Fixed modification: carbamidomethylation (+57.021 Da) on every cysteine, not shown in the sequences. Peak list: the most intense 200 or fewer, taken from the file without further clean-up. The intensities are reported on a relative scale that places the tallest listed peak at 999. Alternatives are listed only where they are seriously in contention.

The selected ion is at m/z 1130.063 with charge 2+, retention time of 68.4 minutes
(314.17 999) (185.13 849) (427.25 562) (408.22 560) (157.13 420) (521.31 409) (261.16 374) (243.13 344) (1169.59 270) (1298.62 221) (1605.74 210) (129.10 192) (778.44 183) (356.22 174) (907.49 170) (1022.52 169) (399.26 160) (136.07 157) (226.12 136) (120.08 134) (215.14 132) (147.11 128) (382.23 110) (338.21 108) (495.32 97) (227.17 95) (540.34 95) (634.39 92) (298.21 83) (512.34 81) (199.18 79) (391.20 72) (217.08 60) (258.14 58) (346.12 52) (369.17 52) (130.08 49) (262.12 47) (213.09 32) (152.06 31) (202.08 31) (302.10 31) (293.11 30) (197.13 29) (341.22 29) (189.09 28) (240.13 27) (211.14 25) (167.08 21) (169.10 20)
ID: ALELLNSGYEFDEGSIIFNK
Estimated probability: 0.99
Alternatives: none
Modifications: none | Chemical formula: C103H155N23O34 | Calculated monoisotopic mass: 2258.1107 Da | Protein match: ATP synthase F(1) complex subunit gamma, mitochondrial (ATP5F1C, P36542) | Position in protein: 170-189 | Order not fixed by the main ion series: A1-L2, S7-Y9, G14-S15
What each peak is: 120.08 (imm. F); 129.10 (y1-H2O); 130.08 (y1-NH3); 136.07 (imm. Y); 147.11 (y1); 157.13 (a2); 185.13 (b2); 199.18 (int. LL-CO); 202.08 (int. NS); 215.14 (int. LE-CO); 227.17 (int. LL); 240.13 (int. GSI-H2O); 243.13 (int. LE); 258.14 (int. GSI); 261.16 (y2); 262.12 (int. FN); 293.11 (int. YE); 302.10 (int. DEG); 314.17 (b3); 338.21 (int. LEL-H2O); 341.22 (int. LLN); 356.22 (int. LEL); 391.20 (y3-NH3); 399.26 (a4); 408.22 (y3); 427.25 (b4); 512.34 (a5); 521.31 (y4); 540.34 (b5); 634.39 (y5); 778.44 (y7); 907.49 (y8); 1022.52 (y9); 1169.59 (y10); 1298.62 (y11); 1605.74 (y14)

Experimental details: Taxon: Homo sapiens. Sample conditions: material: cancer cell line. Proteolysis: trypsin. The peptides were measured on Q Exactive Plus.